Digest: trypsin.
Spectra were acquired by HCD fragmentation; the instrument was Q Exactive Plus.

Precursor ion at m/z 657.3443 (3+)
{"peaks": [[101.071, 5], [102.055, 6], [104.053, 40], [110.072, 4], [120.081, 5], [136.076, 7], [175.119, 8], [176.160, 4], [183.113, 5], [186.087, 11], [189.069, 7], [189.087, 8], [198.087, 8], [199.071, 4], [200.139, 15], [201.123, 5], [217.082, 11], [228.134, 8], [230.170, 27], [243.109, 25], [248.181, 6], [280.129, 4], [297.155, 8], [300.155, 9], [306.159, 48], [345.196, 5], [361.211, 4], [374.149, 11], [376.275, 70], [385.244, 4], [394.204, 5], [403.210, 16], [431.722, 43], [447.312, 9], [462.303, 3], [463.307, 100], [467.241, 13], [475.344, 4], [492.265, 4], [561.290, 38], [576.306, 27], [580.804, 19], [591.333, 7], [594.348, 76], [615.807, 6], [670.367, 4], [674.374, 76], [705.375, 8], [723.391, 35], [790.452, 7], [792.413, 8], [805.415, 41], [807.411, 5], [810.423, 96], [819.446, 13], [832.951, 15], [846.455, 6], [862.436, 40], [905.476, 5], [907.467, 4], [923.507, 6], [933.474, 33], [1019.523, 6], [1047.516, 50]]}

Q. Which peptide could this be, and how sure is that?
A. {"[TMT6plex]-MAEIMGANISEMSK[TMT6plex]": 0.99}

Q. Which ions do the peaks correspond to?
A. 376.275 y1+, 463.307 y2+, 594.348 y3+, 723.391 y4+, 810.423 y5+, 923.507 y6+, 705.375 y11++, 361.211 b1+, 561.290 b3+, 674.374 b4+, 805.415 b5+, 862.436 b6+, 933.474 b7+, 1047.516 b8+, 792.413 y5-H2O+, 905.476 a7+, 1019.523 a8+, 183.113 IS-H2O internal, 186.087 AN internal, 189.069 MG internal, 189.087 SE-CO internal, 199.071 SE-H2O internal, 200.139 NI-CO internal, 201.123 IS internal, 217.082 SE internal, 228.134 NI internal, 243.109 GAN internal, 374.149 MGAN internal, 102.055 immonium E, 104.053 immonium M, 230.170 whole tag

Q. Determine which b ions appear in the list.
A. b1, b3, b4, b5, b6, b7 and b8.

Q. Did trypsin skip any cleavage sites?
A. Zero.

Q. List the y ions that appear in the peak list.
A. y1, y2, y3, y4, y5, y6 and y11.